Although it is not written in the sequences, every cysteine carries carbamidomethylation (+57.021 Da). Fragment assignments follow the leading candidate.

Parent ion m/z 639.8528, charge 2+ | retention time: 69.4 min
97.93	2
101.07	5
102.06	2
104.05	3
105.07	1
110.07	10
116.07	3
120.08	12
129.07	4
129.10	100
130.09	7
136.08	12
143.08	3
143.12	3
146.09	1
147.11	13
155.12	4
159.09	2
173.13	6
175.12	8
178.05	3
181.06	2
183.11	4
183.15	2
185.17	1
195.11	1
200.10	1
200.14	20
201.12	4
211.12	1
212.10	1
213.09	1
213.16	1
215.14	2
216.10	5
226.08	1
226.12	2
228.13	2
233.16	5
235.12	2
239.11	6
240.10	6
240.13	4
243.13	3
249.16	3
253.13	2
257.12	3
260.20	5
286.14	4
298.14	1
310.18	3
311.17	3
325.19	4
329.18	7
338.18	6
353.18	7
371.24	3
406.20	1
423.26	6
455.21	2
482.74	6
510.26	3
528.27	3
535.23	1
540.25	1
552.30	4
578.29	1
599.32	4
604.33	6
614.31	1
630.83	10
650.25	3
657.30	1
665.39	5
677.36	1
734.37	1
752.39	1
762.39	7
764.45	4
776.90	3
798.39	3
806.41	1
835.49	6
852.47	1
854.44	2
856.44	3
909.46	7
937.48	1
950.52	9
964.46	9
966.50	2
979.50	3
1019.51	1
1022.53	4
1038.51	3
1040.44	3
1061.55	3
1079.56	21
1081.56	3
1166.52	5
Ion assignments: 147.11 y1+ +K; 260.20 y2+ +L; 423.26 y3+ +Y; 552.30 y4+ +E; 665.39 y5+ +I; 764.45 y6+ +V; 835.49 y7+ +A; 950.52 y8+ +D; 1079.56 y9+ +E; 604.33 y10++ +K; 200.14 b2+ +AK; 329.18 b3+ +E; 614.31 b6+ +DAV; 856.44 b8+ +IE; 1019.51 b9+ +Y; 510.26 b9++; 129.10 y1-H2O+; 130.09 y1-NH3+; 1061.55 y9-H2O+; 183.11 b2-NH3+; 311.17 b3-H2O+; 286.14 internal DAV; 406.20 internal IEY; 102.06 imm E; 136.08 imm Y
Best match: AKEDAVIEYLK (prob. 0.99)
Mods: none
Precursor error: +3.4 ppm
Cleavages seen: 10 of 10
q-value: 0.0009
Species: Nematostella vectensis
Precursor neutral mass: 1277.691 Da

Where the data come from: Sample organism: Nematostella vectensis. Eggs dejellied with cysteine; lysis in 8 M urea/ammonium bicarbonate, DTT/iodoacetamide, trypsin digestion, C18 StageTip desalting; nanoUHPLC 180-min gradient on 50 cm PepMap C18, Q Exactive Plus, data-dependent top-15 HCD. Proteolysis was carried out with trypsin. Which fragmentation method? HCD.